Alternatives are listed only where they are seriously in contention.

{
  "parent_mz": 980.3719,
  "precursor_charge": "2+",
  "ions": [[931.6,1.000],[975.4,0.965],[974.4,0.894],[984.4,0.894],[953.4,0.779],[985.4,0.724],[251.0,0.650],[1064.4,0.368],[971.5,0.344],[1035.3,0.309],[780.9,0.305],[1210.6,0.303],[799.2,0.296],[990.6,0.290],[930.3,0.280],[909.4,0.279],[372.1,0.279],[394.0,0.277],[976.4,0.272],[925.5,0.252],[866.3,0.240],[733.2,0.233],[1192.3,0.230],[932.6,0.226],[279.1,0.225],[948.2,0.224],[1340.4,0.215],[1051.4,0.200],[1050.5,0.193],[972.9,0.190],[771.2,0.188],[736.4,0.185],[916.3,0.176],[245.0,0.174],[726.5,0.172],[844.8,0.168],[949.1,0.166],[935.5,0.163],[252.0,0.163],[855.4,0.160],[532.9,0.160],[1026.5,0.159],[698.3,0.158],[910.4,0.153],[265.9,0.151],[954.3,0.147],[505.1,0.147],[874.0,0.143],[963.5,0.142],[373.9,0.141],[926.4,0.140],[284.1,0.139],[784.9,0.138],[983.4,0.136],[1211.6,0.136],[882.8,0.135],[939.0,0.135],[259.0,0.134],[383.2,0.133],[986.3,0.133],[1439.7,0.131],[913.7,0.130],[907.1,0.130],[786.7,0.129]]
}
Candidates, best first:
#1 DYDEEEQGYDS(ph)EK(+8)EK(+8), probability 0.99
Modifications: phosphorylation on S11, a heavy SILAC label on K13 and a heavy SILAC label on K15
Precursor mass error: +0.8 ppm
Explained intensity: 33%
Bond coverage: 4 of 14
Observed mass: 1958.729 Da
Order not shown by the fragments: D1-Y2, E4-Q7, G8-K13, E14-K15
Marked peaks:
a2 251.0
b2 279.1
y2 284.1
b3 394.0
b4-H2O 505.1
y5-H2O 698.3
y6-H3PO4 733.2
y14-H3PO4^2+ 874.0
b7 909.4
b7 iso1 910.4
precursor-H3PO4^2+ 931.6
b8-H2O 948.2
b8-H2O iso1 949.1
y8-H3PO4 953.4
y8-H3PO4 iso1 954.3
precursor-H2O^2+ 971.5
y8 1051.4
y10-H3PO4 1210.6
y10-H3PO4 iso1 1211.6

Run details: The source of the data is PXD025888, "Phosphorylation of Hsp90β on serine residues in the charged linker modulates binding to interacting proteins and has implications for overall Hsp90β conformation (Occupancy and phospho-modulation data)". Taxonomy: Homo sapiens. The spectra were recorded on Orbitrap Fusion. The fragment scans are low resolution (about ±0.5 m/z).